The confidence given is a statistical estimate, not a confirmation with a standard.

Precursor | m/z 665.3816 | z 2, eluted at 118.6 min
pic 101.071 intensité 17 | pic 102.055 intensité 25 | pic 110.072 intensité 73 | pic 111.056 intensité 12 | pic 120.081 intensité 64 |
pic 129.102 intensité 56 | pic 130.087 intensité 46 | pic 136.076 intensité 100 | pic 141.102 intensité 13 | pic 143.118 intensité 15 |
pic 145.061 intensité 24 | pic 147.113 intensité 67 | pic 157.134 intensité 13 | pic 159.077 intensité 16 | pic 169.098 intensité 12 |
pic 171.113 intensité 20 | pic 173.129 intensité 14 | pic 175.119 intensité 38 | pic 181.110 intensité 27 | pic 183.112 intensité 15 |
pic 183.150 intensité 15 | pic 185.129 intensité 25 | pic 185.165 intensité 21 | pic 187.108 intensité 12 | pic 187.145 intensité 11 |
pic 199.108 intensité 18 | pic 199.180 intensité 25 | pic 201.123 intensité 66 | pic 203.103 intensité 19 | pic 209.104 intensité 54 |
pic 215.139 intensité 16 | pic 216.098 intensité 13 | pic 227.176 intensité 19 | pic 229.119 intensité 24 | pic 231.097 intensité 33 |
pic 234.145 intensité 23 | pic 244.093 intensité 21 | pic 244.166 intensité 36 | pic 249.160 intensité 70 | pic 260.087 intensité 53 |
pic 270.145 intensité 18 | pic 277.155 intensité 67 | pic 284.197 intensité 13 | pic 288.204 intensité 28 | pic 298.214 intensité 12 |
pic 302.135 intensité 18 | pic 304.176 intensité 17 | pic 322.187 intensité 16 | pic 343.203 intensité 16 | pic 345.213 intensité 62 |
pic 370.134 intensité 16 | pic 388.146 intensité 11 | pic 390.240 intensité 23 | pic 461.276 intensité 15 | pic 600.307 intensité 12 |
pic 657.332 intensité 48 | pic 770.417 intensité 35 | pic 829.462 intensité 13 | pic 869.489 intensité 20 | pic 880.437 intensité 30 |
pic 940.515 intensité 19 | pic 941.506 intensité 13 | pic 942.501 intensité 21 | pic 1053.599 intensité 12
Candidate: YLLAVLGGNANPK (confidence 0.99)
Elemental formula: C61H100N16O17
Error: +2.6 ppm
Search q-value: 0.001
Taxon: Caenorhabditis elegans
Observed mass: 1328.749 Da
Cleavage: one end was not made by the enzyme
Labelled peaks: 136.076: Imm-Y, 249.160: a2, 147.113: y1, 277.155: b2, 129.102: y1-H2O, 657.332: y7, 130.087: y1-NH3, 244.166: y2, 770.417: y8, 390.240: b3, 869.489: y9, 940.515: y10, 461.276: b4, 284.197: internal LAV, 298.214: internal LLA, 600.307: y6, 1053.599: y11

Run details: Species listed for the study: Caenorhabditis elegans and Homo sapiens. The digest was prepared with trypsin. Fragmentation was carried out by HCD, with Q Exactive HF as the instrument.